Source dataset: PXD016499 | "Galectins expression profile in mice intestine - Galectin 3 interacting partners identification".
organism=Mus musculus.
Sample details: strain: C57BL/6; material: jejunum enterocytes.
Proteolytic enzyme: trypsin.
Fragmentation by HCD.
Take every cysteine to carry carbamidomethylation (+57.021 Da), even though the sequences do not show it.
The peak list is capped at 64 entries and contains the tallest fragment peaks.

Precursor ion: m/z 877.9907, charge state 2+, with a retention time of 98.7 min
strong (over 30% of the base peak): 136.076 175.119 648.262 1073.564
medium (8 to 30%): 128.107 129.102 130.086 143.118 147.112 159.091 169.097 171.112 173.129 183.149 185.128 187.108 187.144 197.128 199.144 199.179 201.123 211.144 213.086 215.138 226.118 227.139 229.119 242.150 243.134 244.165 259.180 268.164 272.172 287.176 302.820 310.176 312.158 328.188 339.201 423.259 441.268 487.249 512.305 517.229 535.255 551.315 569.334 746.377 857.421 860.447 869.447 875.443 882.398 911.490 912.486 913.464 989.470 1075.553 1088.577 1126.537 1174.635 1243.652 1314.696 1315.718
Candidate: (ac)-AITIAGIPQSIIECVK
Assignment confidence: moderate
Neutral mass: 1753.967 Da
Ions assigned: 1073.564 y9; 328.188 b3; 129.102 y1-H2O; 310.176 b3-H2O; 569.334 b6; 423.259 b4-H2O; 147.112 y1; 227.139 b2; 1243.652 y11; 242.150 int. IAG; 268.164 int. GIP; 199.144 a2; 551.315 b6-H2O; 535.255 y4; 1314.696 y12; 512.305 b5; 441.268 b4; 130.086 y1-NH3; 339.201 int. IPQ